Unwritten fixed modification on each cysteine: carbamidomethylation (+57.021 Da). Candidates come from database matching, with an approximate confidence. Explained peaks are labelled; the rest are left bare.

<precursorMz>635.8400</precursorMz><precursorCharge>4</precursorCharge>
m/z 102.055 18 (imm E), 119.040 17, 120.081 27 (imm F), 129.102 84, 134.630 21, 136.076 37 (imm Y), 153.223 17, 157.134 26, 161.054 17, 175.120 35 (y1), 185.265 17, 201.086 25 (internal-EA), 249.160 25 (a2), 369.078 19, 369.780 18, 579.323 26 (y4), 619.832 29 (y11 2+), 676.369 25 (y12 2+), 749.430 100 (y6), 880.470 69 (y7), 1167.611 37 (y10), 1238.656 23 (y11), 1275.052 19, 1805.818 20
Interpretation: IYKVPSTEAEALASSLMGLFEKR
Confidence: probable
Other possibilities: none found
Modified residues: none | Molecular formula: C114H186N28O35S | Theoretical neutral mass: 2539.3356 Da | Error: -1.9 ppm | Share of listed intensity explained: 63% | Bond coverage: 7 of 22 | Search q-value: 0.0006 | Organism: Homo sapiens | Order taken from the database: I1-A11, S14-L16, G18-L19, F20-K22

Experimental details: Taxon: Homo sapiens. Experimental condition: run type: fraction series; material: kidney cortex biopsy, pooled; fraction: gel slice 14. The peptides come from proteins digested with trypsin. Spectrometer: Q Exactive HF.